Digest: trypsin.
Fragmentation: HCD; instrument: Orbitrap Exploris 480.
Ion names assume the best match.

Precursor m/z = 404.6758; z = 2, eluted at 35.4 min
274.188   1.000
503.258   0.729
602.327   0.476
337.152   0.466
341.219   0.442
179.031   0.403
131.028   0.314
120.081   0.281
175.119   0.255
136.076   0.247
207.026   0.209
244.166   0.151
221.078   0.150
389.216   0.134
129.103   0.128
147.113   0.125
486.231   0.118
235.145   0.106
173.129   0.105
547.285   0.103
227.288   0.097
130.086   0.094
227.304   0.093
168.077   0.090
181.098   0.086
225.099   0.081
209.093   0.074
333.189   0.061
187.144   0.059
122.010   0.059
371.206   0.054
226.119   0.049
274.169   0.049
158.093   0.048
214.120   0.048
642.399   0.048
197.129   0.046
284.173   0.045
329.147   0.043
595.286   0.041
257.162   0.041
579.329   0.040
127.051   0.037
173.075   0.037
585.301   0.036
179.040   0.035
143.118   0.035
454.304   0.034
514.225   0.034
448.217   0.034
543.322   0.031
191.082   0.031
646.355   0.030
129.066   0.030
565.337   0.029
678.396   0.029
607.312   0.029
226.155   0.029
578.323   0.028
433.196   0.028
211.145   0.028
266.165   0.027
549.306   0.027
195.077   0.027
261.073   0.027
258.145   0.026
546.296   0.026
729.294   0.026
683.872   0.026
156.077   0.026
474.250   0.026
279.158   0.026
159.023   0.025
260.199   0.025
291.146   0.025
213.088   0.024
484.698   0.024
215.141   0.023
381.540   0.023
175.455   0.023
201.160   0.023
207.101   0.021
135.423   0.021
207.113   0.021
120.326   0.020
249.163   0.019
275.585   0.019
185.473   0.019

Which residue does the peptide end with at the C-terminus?
It is arginine (R).

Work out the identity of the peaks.
175.119 y1 +R, 274.188 y2 +V, 389.216 y3 +D, 503.258 y4 +N, 602.327 y5 +V, 207.026 b2 +GC(mmts), 158.093 y1-NH3, 257.162 y2-NH3, 371.206 y3-H2O, 486.231 y4-NH3, 585.301 y5-NH3, 179.031 a2, 214.120 internal VN, 329.147 internal VND

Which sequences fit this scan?
GC(mmts)VNDVR, 98%

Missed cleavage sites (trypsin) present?
No site was missed.

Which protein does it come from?
Metacaspase-4 (AMC4, O64517), residues 21 to 27 (shared; other genes: 4).

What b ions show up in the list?
b2.

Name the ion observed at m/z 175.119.
The m/z 175.119 peak is y1, meaning the last residue (R), charge 1+.